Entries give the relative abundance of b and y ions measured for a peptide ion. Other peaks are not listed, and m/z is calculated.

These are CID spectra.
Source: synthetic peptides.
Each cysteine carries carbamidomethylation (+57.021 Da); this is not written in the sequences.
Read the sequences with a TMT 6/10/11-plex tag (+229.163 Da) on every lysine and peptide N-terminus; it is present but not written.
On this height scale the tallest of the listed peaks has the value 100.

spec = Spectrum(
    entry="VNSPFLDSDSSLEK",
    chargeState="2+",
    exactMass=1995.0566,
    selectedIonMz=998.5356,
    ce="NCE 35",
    ions=[(329.24, 10, "b1"), (376.28, 23, "y1"), (443.28, 18, "b2"), (505.32, 13, "y2"), (530.31, 22, "b3"), (618.40, 8, "y3"), (705.43, 8, "y4"), (733.88, 1, "y11(2+)"), (774.43, 23, "b5"), (792.47, 100, "y5"), (887.52, 18, "b6"), (907.49, 8, "y6"), (1002.55, 29, "b7"), (1089.58, 4, "b8"), (1109.55, 25, "y8"), (1204.60, 57, "b9"), (1222.64, 12, "y9"), (1291.64, 4, "b10"), (1369.70, 4, "y10"), (1378.67, 3, "b11"), (1466.76, 37, "y11"), (1491.75, 5, "b12"), (1553.79, 9, "y12"), (1620.80, 14, "b13"), (1667.83, 17, "y13")]
)

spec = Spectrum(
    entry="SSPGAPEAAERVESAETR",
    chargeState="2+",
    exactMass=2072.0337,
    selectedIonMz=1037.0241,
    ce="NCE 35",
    ions=[(404.23, 13, "b2"), (405.21, 2, "y3"), (476.25, 4, "y4"), (501.29, 4, "b3"), (558.31, 11, "b4"), (563.28, 45, "y5"), (574.29, 2, "y10(2+)"), (609.81, 13, "y11(2+)"), (629.35, 53, "b5"), (641.83, 4, "b11(2+)"), (674.33, 9, "y12(2+)"), (691.37, 2, "b12(2+)"), (692.32, 11, "y6"), (722.85, 13, "y13(2+)"), (726.40, 9, "b6"), (755.89, 19, "b13(2+)"), (758.37, 17, "y14(2+)"), (786.88, 6, "y15(2+)"), (791.39, 23, "y7"), (799.40, 6, "b14(2+)"), (834.92, 6, "b15(2+)"), (835.41, 79, "y16(2+)"), (855.44, 62, "b7"), (878.93, 19, "y17(2+)"), (899.44, 40, "b16(2+)"), (926.48, 21, "b8"), (947.49, 43, "y8"), (949.97, 57, "b17(2+)"), (997.52, 53, "b9"), (1126.56, 49, "b10"), (1147.57, 4, "y10"), (1218.61, 40, "y11"), (1282.66, 11, "b11"), (1347.65, 2, "y12"), (1381.73, 9, "b12"), (1444.70, 13, "y13"), (1510.77, 55, "b13"), (1515.74, 4, "y14"), (1572.76, 2, "y15"), (1668.84, 6, "b15"), (1669.81, 9, "y16"), (1797.88, 100, "b16"), (1898.93, 19, "b17")]
)

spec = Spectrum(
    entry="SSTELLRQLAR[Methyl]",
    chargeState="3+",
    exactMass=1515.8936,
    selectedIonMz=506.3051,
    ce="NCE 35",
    ions=[(189.13, 16, "y1"), (260.17, 6, "y2"), (317.20, 3, "b1"), (329.21, 3, "y5(2+)"), (373.26, 7, "y3"), (385.75, 3, "y6(2+)"), (404.23, 3, "b2"), (442.30, 100, "y7(2+)"), (501.31, 23, "y4"), (508.80, 1, "b7(2+)"), (557.34, 2, "y9(2+)"), (572.83, 13, "b8(2+)"), (600.86, 4, "y10(2+)"), (629.37, 20, "b9(2+)"), (634.32, 56, "b4"), (657.42, 1, "y5"), (664.89, 87, "b10(2+)"), (747.41, 24, "b5"), (860.49, 6, "b6")]
)

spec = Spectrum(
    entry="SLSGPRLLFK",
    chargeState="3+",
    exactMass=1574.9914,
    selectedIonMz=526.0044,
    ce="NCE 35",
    ions=[(262.18, 2, "y2(2+)"), (317.20, 10, "b1"), (375.26, 10, "y4(2+)"), (376.28, 71, "y1"), (414.25, 100, "b6(2+)"), (430.29, 25, "b2"), (453.31, 4, "y5(2+)"), (470.79, 19, "b7(2+)"), (501.84, 24, "y6(2+)"), (517.32, 32, "b3"), (523.34, 2, "y2"), (530.35, 3, "y7(2+)"), (574.34, 82, "b4"), (600.87, 27, "b9(2+)"), (630.41, 39, "y9(2+)"), (636.43, 65, "y3"), (671.39, 3, "b5"), (749.51, 64, "y4"), (827.49, 2, "b6"), (905.61, 4, "y5"), (1053.66, 2, "b8"), (1200.73, 2, "b9")]
)

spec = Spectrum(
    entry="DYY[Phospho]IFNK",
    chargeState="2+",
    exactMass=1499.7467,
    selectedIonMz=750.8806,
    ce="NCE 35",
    ions=[(345.20, 100, "b1"), (375.74, 3, "y4(2+)"), (376.28, 54, "y1"), (490.32, 57, "y2"), (508.26, 43, "b2"), (578.79, 2, "y6(2+)"), (637.39, 81, "y3"), (750.47, 1, "y4"), (751.29, 6, "b3"), (864.37, 51, "b4"), (993.50, 32, "y5"), (1011.44, 41, "b5"), (1125.49, 52, "b6"), (1156.56, 95, "y6")]
)

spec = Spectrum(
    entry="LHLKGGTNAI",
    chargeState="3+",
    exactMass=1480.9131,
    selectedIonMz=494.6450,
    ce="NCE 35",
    ions=[(418.23, 16, "y4"), (445.27, 68, "y7(2+)"), (475.25, 5, "y5"), (475.83, 37, "b4(2+)"), (480.31, 21, "b2"), (504.34, 5, "b5(2+)"), (532.85, 16, "b6(2+)"), (583.38, 16, "b7(2+)"), (640.40, 32, "b8(2+)"), (675.92, 100, "b9(2+)")]
)